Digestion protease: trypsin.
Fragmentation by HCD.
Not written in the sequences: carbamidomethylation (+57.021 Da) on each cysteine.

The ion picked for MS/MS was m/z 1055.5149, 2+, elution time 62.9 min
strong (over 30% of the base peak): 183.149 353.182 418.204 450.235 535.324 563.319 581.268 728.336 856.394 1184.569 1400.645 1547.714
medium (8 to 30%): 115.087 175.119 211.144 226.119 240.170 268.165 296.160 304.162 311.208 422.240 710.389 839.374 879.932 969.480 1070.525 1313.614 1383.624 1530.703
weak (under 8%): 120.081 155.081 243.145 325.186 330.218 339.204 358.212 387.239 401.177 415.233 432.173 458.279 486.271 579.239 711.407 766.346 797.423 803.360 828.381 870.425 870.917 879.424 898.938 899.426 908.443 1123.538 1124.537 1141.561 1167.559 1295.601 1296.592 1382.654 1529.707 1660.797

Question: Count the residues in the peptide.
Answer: Number of residues: 18.

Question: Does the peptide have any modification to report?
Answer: Yes: cyclisation to pyroglutamate on the N-terminus.

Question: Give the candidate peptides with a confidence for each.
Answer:
1. [Gln->pyro-Glu]-QLAGPLFSENTLQFYNER 99%

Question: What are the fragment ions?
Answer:
175.12 → y1
304.16 → y2
418.20 → y3
581.27 → y4
728.34 → y5
856.39 → y6
969.48 → y7
1070.53 → y8
1184.57 → y9
1313.61 → y10
1400.65 → y11
1547.71 → y12
1660.80 → y13
879.42 → y14^2
296.16 → b3
353.18 → b4
450.24 → b5
563.32 → b6
710.39 → b7
797.42 → b8
1141.56 → b11
401.18 → y3-17
839.37 → y6-17
1295.60 → y10-18
1296.59 → y10-17
1383.62 → y11-17
1529.71 → y12-18
870.43 → y14-18^2
870.92 → y14-17^2
898.94 → y15-18^2
899.43 → y15-17^2
908.44 → b9-18
1123.54 → b11-18
268.17 → a3
325.19 → a4
422.24 → a5
535.32 → a6
155.08 → internal GP
183.15 → internal PL-28
211.14 → internal PL
226.12 → internal AGP
339.20 → internal LAGP
358.21 → internal PLF
415.23 → internal GPLF
432.17 → internal SENT
120.08 → immonium F
879.93 → y14^2 isotope
1124.54 → b11-18 isotope

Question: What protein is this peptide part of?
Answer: Mediator of RNA polymerase II transcription subunit 24 (MED24, O75448), residues 645 to 662.

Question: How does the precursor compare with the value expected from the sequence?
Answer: Since the calculated m/z is 1055.5156, the error works out to -0.7 ppm.